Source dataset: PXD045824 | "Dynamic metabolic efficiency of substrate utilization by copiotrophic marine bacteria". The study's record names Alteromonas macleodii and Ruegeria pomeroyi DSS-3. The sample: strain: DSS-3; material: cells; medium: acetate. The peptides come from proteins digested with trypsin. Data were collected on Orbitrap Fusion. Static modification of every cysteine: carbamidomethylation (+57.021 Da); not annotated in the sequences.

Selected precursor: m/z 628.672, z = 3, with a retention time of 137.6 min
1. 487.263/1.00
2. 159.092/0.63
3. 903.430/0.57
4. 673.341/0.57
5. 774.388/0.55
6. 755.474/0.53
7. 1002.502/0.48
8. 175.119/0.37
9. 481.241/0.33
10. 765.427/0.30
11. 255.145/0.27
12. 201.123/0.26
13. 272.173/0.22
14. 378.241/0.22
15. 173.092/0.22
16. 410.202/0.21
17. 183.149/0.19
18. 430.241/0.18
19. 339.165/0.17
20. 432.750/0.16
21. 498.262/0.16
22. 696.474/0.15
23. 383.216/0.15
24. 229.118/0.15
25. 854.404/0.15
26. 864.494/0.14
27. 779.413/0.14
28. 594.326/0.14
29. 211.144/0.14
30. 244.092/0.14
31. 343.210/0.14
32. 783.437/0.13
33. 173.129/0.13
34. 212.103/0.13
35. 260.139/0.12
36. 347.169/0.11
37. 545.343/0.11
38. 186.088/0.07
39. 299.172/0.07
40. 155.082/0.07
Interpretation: QGLGAALATVVETWGSAPR, 99%
Modifications: none | Molecular formula: C83H134N24O26 | Monoisotopic mass: 1882.9901 Da | Matched intensity: 76% | Cleavages seen: 13 of 18 | Protein: XdhC/CoxI family protein (SPO2640, Q5LQ56) | Position in protein: 21-39 | Species: Ruegeria pomeroyi | Precursor neutral mass: 1882.994 Da
Explained peaks: 175.119 y1+, 272.173 y2+, 343.210 y3+, 430.241 y4+, 487.263 y5+, 673.341 y6+, 774.388 y7+, 903.430 y8+, 1002.502 y9+, 186.088 b2+, 299.172 b3+, 498.262 b6+, 783.437 b9+, 255.145 y2-NH3+, 339.165 b4-NH3+, 410.202 b5-NH3+, 481.241 b6-NH3+, 594.326 b7-NH3+, 765.427 b9-H2O+, 864.494 b10-H2O+, 155.082 internal AT-H2O, 173.092 internal AT, 173.129 internal TV-CO, 201.123 internal TV, 229.118 internal VE, 159.092 imm. W